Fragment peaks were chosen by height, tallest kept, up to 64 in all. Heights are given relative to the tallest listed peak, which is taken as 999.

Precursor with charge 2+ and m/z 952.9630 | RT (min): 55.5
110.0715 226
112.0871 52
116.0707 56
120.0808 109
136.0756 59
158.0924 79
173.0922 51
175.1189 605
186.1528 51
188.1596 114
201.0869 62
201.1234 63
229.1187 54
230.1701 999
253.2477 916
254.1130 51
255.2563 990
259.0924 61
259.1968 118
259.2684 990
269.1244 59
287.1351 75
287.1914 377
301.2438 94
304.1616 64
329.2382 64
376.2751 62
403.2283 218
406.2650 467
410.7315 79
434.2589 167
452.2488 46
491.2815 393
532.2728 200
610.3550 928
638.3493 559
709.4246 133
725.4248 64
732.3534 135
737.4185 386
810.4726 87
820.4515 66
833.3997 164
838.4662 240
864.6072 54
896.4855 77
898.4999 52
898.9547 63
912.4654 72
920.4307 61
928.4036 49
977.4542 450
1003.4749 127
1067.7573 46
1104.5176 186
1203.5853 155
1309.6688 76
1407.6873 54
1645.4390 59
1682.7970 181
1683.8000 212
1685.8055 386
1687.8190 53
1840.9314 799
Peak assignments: 175.1189 = y(1) +R; 304.1616 = y(2) +E; 403.2283 = y(3) +V; 532.2728 = y(4) +E; 732.3534 = y(6) +AE; 833.3997 = y(7) +T; 920.4307 = y(8) +S; 287.1914 = b(1) +[TMT6plex]-G; 434.2589 = b(2) +F; 491.2815 = b(3) +G; 638.3493 = b(4) +F; 737.4185 = b(5) +V; 838.4662 = b(6) +T; 158.0924 = y(1)-NH3; 287.1351 = y(2)-NH3; 1003.4749 = y(9)-CH4SO; 1104.5176 = y(10)-CH4SO; 1203.5853 = y(11)-CH4SO; 820.4515 = b(6)-H2O; 1309.6688 = b(11)-CH4SO; 259.1968 = a(1); 406.2650 = a(2); 610.3550 = a(4); 709.4246 = a(5); 810.4726 = a(6); 112.0871 = R-NH3 immonium; 120.0808 = F immonium; 230.1701 = tag ion
Rank 1: [TMT6plex]-GFGFVTM[Oxidation]STAEEVER
Conf.: 90%
Modified residues: a TMT 6/10/11-plex tag on the N-terminus and oxidation on M7; Elemental formula: C80[13C]4H130N19[15N]O28S; Calculated monoisotopic mass: 1903.9189 Da; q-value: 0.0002; Protein: RNA-binding protein cp31b (KIW84_041942, A0A9D4XD05); Organism: Pisum sativum; Observed mass: 1903.911 Da

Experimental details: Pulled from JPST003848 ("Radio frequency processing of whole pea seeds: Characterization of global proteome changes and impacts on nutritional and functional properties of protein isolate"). Sample source (organism): Lathyrus oleraceus subsp. oleraceus. Sample details: material: seed protein isolate. Digestion was done with trypsin. The instrument was Q Exactive.